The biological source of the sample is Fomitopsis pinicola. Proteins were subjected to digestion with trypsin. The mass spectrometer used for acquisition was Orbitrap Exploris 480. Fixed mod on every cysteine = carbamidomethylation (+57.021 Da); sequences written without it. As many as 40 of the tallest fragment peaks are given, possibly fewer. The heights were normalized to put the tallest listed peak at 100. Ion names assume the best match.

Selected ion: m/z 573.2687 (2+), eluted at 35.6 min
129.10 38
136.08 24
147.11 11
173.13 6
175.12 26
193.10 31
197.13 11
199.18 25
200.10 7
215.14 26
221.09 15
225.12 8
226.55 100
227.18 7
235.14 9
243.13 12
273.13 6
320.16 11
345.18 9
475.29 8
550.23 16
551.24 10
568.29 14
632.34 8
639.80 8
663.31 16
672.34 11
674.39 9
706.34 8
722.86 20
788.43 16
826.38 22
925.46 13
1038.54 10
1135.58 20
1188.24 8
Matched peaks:
m/z 147.11: y1 +K
m/z 550.23: y5
m/z 663.31: y6 +I
m/z 826.38: y7 +Y
m/z 221.09: b2 +GY
m/z 320.16: b3 +V
m/z 129.10: y1-H2O
m/z 193.10: a2
m/z 136.08: imm(Y)
Interpretation: GYVYICGDAK 0.99
PTMs: only the fixed ones | Formula: C51H76N12O16S | Calculated monoisotopic mass: 1144.5223 Da | Error: +0.5 ppm | Share of listed intensity explained: 31% | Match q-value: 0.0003